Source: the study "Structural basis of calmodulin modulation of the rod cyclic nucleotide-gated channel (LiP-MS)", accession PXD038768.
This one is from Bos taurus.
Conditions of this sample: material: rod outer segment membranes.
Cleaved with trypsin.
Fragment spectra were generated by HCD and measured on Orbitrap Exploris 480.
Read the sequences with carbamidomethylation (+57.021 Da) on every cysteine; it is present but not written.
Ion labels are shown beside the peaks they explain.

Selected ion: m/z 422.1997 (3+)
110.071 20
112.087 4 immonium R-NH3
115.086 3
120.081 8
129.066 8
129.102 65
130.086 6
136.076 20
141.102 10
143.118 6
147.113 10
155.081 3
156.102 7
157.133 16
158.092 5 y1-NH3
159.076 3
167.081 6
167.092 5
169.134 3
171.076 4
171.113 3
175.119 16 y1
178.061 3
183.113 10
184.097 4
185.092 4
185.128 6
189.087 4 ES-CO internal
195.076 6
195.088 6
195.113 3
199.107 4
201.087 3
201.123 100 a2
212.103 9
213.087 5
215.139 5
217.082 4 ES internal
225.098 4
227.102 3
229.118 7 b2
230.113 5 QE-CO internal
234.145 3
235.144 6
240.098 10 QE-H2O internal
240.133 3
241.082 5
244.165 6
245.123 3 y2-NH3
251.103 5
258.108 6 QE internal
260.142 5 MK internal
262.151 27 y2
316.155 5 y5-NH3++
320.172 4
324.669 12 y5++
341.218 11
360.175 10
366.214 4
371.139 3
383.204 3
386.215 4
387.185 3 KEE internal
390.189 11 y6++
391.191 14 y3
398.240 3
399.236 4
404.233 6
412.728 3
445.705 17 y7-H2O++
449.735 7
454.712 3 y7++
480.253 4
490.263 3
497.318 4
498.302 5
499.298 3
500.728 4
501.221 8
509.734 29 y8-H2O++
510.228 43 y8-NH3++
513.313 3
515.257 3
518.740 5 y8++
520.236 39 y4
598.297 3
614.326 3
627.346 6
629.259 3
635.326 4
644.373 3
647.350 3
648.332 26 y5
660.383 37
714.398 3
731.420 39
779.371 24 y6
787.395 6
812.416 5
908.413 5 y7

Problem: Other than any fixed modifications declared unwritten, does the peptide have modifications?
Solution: Negative.

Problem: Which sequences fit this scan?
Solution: DLQEMKEESR
Confidence: 99%